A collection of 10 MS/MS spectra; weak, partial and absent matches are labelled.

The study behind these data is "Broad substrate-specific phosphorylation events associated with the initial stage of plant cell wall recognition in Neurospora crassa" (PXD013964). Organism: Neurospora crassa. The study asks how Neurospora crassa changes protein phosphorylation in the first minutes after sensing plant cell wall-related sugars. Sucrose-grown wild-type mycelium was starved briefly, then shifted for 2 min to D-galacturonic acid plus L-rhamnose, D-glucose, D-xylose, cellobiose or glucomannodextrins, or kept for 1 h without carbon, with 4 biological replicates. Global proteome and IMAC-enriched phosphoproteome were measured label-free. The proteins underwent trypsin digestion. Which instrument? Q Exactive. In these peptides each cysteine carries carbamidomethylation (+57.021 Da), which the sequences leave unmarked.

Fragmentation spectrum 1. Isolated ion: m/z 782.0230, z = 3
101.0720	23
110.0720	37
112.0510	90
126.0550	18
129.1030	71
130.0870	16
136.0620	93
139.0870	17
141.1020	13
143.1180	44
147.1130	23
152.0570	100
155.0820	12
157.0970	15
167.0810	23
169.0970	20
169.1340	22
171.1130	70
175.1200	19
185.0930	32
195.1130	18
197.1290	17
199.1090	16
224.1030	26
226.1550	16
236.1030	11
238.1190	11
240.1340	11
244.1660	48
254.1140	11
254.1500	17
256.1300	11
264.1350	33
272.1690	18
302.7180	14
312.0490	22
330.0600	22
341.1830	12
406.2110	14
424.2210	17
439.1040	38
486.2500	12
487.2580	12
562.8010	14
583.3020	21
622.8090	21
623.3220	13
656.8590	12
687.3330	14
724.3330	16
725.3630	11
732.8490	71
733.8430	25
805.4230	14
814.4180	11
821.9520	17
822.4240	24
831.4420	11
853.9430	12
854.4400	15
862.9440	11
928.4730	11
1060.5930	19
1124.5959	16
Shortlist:
1. VATTS[Phospho]PPPHAT[Phospho]PVLQHQQM[Oxidation]K (low, 60%)
2. VAT[Phospho]TSPPPHAT[Phospho]PVLQHQQM[Oxidation]K (very low, 10%)
3. VATT[Phospho]SPPPHAT[Phospho]PVLQHQQM[Oxidation]K (very low, 5%)
4. VATT[Phospho]S[Phospho]PPPHATPVLQHQQM[Oxidation]K (very low, 5%)
5. something else (very low, 20%)
Same sequence; the site is what is uncertain.
Protein match: Transcription factor (NCU10258, V5IPR6)
Location: 635-654
Observed mass: 2343.047 Da
Assignments (first sequence):
immonium Q	101.0720
immonium H	110.0720
y1-18	129.1030
y1-17	130.0870
a2	143.1180
y1	147.1130
b2	171.1130
a3	244.1660
b3-18	254.1500
y9^2	562.8010
y5	687.3330
y14-98^2	805.4230
y15-98^2	853.9430
y15-98^2 M+1	854.4400
y7	928.4730
y9-64	1060.5930
y9	1124.5959

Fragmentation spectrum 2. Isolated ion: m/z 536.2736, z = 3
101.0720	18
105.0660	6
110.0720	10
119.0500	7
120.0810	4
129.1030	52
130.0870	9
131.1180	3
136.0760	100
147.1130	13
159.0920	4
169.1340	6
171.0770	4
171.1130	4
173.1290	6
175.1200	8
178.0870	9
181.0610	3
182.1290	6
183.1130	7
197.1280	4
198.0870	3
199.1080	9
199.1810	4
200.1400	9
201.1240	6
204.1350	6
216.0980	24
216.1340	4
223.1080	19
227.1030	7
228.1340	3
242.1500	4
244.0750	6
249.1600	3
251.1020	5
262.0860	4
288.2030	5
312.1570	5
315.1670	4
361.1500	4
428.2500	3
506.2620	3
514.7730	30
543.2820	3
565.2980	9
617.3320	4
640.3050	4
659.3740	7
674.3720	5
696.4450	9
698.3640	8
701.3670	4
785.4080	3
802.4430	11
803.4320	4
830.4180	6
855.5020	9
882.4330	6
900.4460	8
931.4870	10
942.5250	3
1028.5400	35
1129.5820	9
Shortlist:
1. YSQVTPEQERLEK (high, 99%)
Precursor mass error: -0.5 ppm
Protein match: Eukaryotic translation initiation factor 3 subunit C (nip-1, Q7SBD4)
Location: 595-607
Observed mass: 1605.799 Da
Assignments:
immonium Q	101.0720
y1-18	129.1030
y1-17	130.0870
immonium Y	136.0760
y1	147.1130
TP-28 internal	171.1130
VT-28 internal	173.1290
VT-18 internal	183.1130
SQ-18 internal	198.0870
TP internal	199.1080
QV-28 internal	200.1400
VT internal	201.1240
SQ internal	216.0980
a2	223.1080
PE internal	227.1030
QV internal	228.1340
b2	251.1020
SQV internal	315.1670
b3-18	361.1500
y8-17^2	506.2620
y8^2	514.7730
y9^2	565.2980
PEQER internal	640.3050
y6	802.4430
y7	931.4870
y8	1028.5400
y9	1129.5820

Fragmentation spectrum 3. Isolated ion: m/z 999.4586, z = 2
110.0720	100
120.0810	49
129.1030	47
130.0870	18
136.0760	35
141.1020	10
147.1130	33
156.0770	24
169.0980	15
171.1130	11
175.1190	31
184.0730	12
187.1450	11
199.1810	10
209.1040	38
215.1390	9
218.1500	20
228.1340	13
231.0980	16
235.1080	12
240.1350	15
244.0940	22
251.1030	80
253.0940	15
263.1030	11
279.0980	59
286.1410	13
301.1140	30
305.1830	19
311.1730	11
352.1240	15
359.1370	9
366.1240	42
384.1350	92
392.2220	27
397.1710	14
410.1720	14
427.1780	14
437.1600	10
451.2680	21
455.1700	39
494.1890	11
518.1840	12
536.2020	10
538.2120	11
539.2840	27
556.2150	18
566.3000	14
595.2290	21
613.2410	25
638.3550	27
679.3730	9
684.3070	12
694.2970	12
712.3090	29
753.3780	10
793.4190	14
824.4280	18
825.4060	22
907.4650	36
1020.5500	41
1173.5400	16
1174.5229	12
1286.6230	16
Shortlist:
1. MDHATGVLSFDADVFSSAK (fairly high, 90%)
Precursor mass error: -8.7 ppm
Protein match: Eukaryotic translation initiation factor 3 subunit A (eif3a, Q7RWT1)
Location: 507-525
Observed mass: 1996.903 Da
Assignments:
immonium H	110.0720
immonium F	120.0810
y1-18	129.1030
y1-17	130.0870
y1	147.1130
HA internal	209.1040
y2	218.1500
SF internal	235.1080
DH internal	253.0940
FD internal	263.1030
ADV internal	286.1410
y3	305.1830
b3-18	366.1240
b3	384.1350
a4	427.1780
b4-18	437.1600
b4	455.1700
b5-18	538.2120
y5	539.2840
b5	556.2150
b6-18	595.2290
b6	613.2410
y6	638.3550
b7-18	694.2970
b7	712.3090
y7	753.3780
y11	1173.5400
b11	1174.5229
y12	1286.6230

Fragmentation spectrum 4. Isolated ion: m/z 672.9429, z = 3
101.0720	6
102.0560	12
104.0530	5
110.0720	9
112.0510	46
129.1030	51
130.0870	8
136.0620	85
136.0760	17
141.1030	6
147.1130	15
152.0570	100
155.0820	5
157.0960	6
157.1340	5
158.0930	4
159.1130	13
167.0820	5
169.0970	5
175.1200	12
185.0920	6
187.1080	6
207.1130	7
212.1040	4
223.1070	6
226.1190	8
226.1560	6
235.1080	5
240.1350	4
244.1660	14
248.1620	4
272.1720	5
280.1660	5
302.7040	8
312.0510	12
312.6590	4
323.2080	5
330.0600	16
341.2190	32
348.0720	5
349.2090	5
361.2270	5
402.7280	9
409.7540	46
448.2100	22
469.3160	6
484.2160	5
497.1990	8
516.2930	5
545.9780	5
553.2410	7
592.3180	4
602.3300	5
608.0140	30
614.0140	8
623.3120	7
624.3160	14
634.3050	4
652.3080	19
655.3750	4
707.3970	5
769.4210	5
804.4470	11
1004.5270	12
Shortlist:
1. [Gln->pyro-Glu]-QRTDS[Phospho]VMS[Phospho]AENADKPPK (fairly high, 90%)
Precursor mass error: +0.4 ppm
Protein match: Uncharacterized protein (NCU07003, Q7SAE8)
Location: 121-137
Observed mass: 2015.807 Da
Assignments:
immonium Q	101.0720
immonium E	102.0560
immonium M	104.0530
y1-18	129.1030
y1-17	130.0870
y1	147.1130
y2-18	226.1560
y2	244.1660
y3-18	323.2080
y3	341.2190
y4	469.3160
b4	484.2160
b5-98	553.2410
b6-98	652.3080
y6	655.3750
y7	769.4210

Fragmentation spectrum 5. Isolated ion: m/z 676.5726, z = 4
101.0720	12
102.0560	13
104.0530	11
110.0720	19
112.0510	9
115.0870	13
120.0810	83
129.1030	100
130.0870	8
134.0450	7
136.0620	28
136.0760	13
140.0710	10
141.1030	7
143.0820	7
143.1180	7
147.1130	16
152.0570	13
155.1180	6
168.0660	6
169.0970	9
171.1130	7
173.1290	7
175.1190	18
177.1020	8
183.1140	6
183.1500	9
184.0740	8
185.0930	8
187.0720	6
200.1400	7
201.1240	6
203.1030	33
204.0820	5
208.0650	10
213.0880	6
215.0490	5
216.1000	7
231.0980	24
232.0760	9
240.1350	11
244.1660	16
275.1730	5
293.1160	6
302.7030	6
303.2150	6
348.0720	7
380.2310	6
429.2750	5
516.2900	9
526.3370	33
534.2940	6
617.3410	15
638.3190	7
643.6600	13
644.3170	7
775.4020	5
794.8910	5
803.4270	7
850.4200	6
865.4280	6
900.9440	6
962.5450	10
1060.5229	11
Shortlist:
1. TEEGFMSQSIYEKLPAANT[Phospho]PPGKK (low, 55%)
2. something else (low, 45%)
Observed mass: 2702.261 Da
Assignments:
immonium Q	101.0720
immonium E	102.0560
immonium M	104.0530
immonium F	120.0810
y1-18	129.1030
y1-17	130.0870
immonium Y	136.0760
y1	147.1130
a2	203.1030
b2-18	213.0880
b2	231.0980
PAA internal	240.1350
PPGK internal	380.2310
y5	526.3370
IYEK internal	534.2940
y10-98	962.5450
y10	1060.5229

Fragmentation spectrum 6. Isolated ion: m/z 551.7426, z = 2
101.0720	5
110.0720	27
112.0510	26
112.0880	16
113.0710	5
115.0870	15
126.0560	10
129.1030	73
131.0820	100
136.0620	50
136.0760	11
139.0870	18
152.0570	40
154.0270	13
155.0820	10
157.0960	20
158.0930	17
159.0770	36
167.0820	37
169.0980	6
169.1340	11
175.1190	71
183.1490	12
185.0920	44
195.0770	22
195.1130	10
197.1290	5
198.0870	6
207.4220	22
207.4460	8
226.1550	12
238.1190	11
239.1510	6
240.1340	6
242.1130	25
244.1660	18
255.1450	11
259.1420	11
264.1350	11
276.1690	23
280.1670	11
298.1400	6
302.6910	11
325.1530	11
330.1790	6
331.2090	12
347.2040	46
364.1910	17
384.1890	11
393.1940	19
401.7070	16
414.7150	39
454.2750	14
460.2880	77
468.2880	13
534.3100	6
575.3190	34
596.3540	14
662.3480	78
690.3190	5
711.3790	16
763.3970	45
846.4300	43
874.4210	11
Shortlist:
1. SAT[Phospho]TSDIATR (high, 98%)
Precursor mass error: +0.3 ppm
Protein match: RING-type E3 ubiquitin transferase (NCU06269, Q7SB71)
Location: 364-373
Observed mass: 1101.471 Da
Assignments:
immonium R-17	112.0880
a2	131.0820
y1-17	158.0930
b2	159.0770
y1	175.1190
b3-98	242.1130
y2-17	259.1420
y2	276.1690
y3-17	330.1790
y3	347.2040
y4	460.2880
y5	575.3190
y6	662.3480
y7	763.3970
y8-98	846.4300

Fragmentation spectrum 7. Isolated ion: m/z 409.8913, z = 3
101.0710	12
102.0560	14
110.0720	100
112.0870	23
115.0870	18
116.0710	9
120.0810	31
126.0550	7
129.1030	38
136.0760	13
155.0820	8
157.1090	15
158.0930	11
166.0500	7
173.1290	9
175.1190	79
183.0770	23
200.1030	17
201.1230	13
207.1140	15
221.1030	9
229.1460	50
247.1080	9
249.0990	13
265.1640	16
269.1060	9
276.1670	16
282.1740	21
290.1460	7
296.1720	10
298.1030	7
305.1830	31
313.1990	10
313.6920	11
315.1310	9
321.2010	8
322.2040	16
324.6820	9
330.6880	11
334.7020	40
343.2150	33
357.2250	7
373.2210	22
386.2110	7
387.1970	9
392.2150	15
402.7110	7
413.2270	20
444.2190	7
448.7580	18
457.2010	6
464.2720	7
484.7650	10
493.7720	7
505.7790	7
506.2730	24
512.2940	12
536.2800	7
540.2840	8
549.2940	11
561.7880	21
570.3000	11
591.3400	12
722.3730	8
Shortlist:
1. AQDLDRRPTR (high, 99%)
Precursor mass error: +3.3 ppm
Protein match: ATP-dependent RNA helicase cyt-19, mitochondrial (cyt-19, Q1K8F7)
Location: 611-620
Observed mass: 1226.652 Da
Assignments:
immonium Q	101.0710
immonium R-17	112.0870
y1-18	157.1090
y1-17	158.0930
y1	175.1190
b2-17	183.0770
b2	200.1030
y4^2	265.1640
y2	276.1670
b3-17	298.1030
y7^3	305.1830
b3	315.1310
y5-17^2	334.7020
y5^2	343.2150
y3	373.2210
y9^3	386.2110
y6-17^2	392.2150
y7-17^2	448.7580
y8-18^2	505.7790
y8-17^2	506.2730
y4-17	512.2940
y9-17^2	570.3000

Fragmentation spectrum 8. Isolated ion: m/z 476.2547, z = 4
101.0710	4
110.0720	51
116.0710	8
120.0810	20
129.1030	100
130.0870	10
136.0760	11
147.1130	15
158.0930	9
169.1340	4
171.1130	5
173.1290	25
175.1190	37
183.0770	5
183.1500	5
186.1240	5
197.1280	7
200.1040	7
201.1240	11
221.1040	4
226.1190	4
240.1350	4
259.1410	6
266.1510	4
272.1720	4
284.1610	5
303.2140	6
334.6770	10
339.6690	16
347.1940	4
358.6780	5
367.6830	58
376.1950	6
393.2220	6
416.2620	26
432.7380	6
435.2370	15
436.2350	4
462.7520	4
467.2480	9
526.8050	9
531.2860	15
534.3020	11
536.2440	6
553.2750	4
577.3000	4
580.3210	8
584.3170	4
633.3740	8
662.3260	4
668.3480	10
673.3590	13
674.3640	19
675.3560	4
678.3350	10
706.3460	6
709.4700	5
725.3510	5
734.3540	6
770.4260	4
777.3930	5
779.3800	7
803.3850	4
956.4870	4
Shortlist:
1. AQKPSHTPVGEHVVPYR (fairly high, 90%)
Precursor mass error: -0.6 ppm
Protein match: MFS transporter (NCU04656, Q1K6F9)
Location: 2-18
Observed mass: 1900.990 Da
Assignments:
immonium Q	101.0710
immonium H	110.0720
immonium Y	136.0760
y1-17	158.0930
y1	175.1190
b2-17	183.0770
b2	200.1040
y4-17^2	259.1410
y3	435.2370
y4	534.3020
y5	633.3740
y6	770.4260
y14-17^2	779.3800
y8	956.4870

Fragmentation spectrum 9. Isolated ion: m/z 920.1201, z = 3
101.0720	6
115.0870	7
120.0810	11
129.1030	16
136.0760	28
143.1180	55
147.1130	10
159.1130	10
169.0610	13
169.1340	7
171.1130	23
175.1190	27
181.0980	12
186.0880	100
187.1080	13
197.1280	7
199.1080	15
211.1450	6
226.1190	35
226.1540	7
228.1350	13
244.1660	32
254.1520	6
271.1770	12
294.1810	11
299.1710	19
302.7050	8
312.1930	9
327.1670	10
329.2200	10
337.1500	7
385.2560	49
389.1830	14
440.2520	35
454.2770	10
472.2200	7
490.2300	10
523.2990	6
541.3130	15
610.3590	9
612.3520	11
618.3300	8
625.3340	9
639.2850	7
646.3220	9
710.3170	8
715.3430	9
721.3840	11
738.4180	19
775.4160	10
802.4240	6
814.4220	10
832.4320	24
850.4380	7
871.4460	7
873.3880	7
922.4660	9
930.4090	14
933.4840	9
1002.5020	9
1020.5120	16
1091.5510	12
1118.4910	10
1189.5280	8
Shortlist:
1. ANIPTLQPQYTGVSVASTGYASS[Phospho]PIR (fairly high, 95%)
Precursor mass error: +0.4 ppm
Protein match: Inositol polyphosphate phosphatase (NCU03792, Q1K7H6)
Location: 77-102
Observed mass: 2757.338 Da
Assignments:
immonium Q	101.0720
immonium Y	136.0760
VA-28 internal	143.1180
VS-28 internal	159.1130
b2-17	169.0610
VA internal	171.1130
y1	175.1190
PT-18 internal	181.0980
b2	186.0880
VS internal	187.1080
PT internal	199.1080
IP internal	211.1450
QP internal	226.1190
NI internal	228.1350
a3	271.1770
IPT-18 internal	294.1810
b3	299.1710
IPT internal	312.1930
y3	385.2560
PQY internal	389.1830
PTLQ internal	440.2520
y4-98	454.2770
PQYT internal	490.2300
y5-98	541.3130
b6	610.3590
y6-98	612.3520
y5	639.2850
PQYTGV internal	646.3220
y6	710.3170
b7-17	721.3840
b7	738.4180
y7-98	775.4160
y8-98	832.4320
y7	873.3880
y8	930.4090
y9-98	933.4840
y10-98	1020.5120
y11-98	1091.5510
y10	1118.4910
y11	1189.5280

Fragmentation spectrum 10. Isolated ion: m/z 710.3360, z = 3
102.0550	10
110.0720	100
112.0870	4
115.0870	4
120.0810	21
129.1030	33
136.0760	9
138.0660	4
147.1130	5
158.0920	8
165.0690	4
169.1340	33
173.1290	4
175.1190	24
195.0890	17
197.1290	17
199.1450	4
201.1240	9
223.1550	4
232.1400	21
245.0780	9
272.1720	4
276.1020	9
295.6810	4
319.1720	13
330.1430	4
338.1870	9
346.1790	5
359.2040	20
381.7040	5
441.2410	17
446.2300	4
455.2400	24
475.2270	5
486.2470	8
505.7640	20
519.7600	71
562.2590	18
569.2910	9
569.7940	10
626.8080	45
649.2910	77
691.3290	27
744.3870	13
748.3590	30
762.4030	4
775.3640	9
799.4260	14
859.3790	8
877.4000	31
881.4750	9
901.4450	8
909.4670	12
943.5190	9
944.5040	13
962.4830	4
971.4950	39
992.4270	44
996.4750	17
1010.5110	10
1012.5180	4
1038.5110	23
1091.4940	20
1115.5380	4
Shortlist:
1. HGGRPIGSFEVDEVSSNEGR (high, 99%)
Precursor mass error: -3.4 ppm
Protein match: Glycogen debranching enzyme (NCU00743, Q7SED5)
Location: 633-652
Observed mass: 2127.986 Da
Assignments:
immonium E	102.0550
immonium H	110.0720
immonium R-17	112.0870
immonium F	120.0810
y1-17	158.0920
y1	175.1190
b2	195.0890
y2	232.1400
DE internal	245.0780
b7^2	338.1870
b8^2	381.7040
b9-18^2	446.2300
b9^2	455.2400
y4	475.2270
b10^2	519.7600
y5	562.2590
b11^2	569.2910
b11^2 M+1	569.7940
b12^2	626.8080
y6	649.2910
b13^2	691.3290
b8-18	744.3870
y7	748.3590
b8	762.4030
y8	877.4000
a9	881.4750
b9	909.4670
y9	992.4270
y19^2	996.4750
a10	1010.5110
b10	1038.5110
y10	1091.4940